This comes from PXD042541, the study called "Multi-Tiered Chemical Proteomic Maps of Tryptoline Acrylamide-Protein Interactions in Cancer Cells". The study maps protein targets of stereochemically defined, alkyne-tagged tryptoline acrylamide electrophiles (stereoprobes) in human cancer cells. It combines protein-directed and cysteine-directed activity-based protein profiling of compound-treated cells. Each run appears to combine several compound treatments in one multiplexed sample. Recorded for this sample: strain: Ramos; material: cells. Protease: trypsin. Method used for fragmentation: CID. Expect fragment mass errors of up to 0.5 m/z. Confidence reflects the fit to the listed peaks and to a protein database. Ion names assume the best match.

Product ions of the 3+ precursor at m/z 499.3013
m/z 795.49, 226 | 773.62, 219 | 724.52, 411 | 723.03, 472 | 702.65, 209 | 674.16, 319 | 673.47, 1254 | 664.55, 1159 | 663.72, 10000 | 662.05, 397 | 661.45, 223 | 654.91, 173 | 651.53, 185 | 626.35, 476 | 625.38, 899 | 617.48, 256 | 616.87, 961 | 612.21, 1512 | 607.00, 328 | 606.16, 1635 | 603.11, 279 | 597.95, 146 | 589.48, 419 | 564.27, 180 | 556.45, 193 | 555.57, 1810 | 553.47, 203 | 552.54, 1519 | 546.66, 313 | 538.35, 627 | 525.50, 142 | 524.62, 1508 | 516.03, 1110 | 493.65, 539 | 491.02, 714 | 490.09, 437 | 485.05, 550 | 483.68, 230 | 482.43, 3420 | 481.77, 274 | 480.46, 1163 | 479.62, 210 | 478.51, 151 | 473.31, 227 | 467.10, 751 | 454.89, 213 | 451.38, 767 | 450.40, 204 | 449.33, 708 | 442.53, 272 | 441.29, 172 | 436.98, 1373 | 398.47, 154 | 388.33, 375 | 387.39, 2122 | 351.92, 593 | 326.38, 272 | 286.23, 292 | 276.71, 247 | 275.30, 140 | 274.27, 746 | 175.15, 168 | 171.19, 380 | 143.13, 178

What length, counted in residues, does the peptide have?
10 residues.

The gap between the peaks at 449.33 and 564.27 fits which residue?
The peaks are 114.94 apart, matching aspartate (D) with residue mass 115.03.

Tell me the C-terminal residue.
That is arginine (R).

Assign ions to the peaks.
b2 at 171.19, y2 at 274.27, b3 at 286.23, y3 at 387.39, y3 M+1 at 388.33, b4 at 449.33, b4 M+1 at 450.40, y5++ at 467.10, y9+++ at 480.46, y4-H2O at 482.43, y6++ at 524.62, b7++ at 555.57, b5 at 564.27, y7++ at 606.16, b8++ at 612.21, b9++ at 661.45, y8++ at 663.72

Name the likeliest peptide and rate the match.
GIDYDK(tmtpro)LIVR (prob. 0.99)